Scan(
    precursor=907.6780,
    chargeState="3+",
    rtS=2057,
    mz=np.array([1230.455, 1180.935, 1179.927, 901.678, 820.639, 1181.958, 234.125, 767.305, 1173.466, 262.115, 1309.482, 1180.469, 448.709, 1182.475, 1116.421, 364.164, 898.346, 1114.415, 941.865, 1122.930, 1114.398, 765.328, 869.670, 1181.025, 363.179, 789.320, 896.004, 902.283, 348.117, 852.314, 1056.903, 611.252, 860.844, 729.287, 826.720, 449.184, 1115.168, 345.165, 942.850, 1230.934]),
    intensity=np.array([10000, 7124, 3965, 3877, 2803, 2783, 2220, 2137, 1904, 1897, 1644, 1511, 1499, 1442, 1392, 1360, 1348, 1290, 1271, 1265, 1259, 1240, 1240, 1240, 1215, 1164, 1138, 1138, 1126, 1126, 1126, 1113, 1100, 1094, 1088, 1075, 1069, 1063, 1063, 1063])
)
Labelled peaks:
234.125: a2
262.115: b2
820.639: y19(3+)
869.670: y20(3+)
898.346: y13(2+)
901.678: precursor-18(3+)
941.865: y14(2+)
1056.903: y16(2+)
1114.415: y17(2+)
1179.927: y18(2+)
1230.455: y19(2+)
Candidate: NFTMDTESSVY(+79.97)NFEGEDY(+79.97)REK (0.90)
Modifications: phosphorylation on Y11 and phosphorylation on Y18
Molecular formula: C110H159N27O48P2S
Theoretical neutral mass: 2720.0027 Da
Error: +3.5 ppm
Intensity explained: 41%
Protein match: SWI/SNF-related matrix-associated actin-dependent regulator of chromatin subfamily A member 5 (SMARCA5, O60264)
Measured neutral mass: 2720.012 Da

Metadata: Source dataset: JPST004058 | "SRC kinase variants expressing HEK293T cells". Organism of origin: Homo sapiens. Sample conditions: strain: HEK293T; material: cell lysate; extract: TiO2 phosphopeptide enrichment. Digest: trypsin.